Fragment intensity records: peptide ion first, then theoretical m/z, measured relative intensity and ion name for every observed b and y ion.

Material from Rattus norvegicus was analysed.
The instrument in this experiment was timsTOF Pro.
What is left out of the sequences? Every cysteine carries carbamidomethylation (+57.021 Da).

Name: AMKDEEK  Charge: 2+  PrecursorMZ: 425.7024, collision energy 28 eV
276.1554	32	y2+
405.1980	21	y3+
446.2068	12	b4+
520.2249	27	y4+
575.2494	18	b5+
648.3199	100	y5+
704.2920	7	b6+
779.3604	32	y6+

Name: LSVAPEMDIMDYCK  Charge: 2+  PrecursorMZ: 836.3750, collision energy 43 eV
300.1918	31	b3+
371.2289	79	b4+
585.2337	60	y4+
716.2742	53	y5+
829.3583	25	y6+
944.3852	41	y7+
1087.5162	26	b10+
1301.5211	100	y10+

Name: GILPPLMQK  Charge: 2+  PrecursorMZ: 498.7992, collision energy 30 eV
284.1969	74	b3+
406.2119	46	y3+
519.2960	46	y4+
616.3487	100	y5+
713.4015	81	y6+
826.4855	18	y7+

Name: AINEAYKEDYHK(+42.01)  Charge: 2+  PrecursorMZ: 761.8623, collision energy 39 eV
326.1823	78	y2+
428.2140	100	b4+
489.2456	91	y3+
499.2511	58	b5+
604.2726	51	y4+
662.3144	85	b6+
733.3151	61	y5+
790.4094	66	b7+
861.4101	68	y6+
919.4520	26	b8+
1024.4734	50	y7+
1034.4789	43	b9+
1095.5105	88	y8+
1197.5422	57	b10+
1224.5531	55	y9+
1334.6012	42	b11+

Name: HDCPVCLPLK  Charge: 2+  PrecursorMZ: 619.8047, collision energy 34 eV
253.0931	20	b2+
357.2496	69	y3+
470.3337	65	y4+
609.2449	77	b5+
630.3643	81	y5+
769.2756	23	b6+
882.3597	48	b7+
986.5162	66	y8+
1092.4965	46	b9+
1101.5431	100	y9+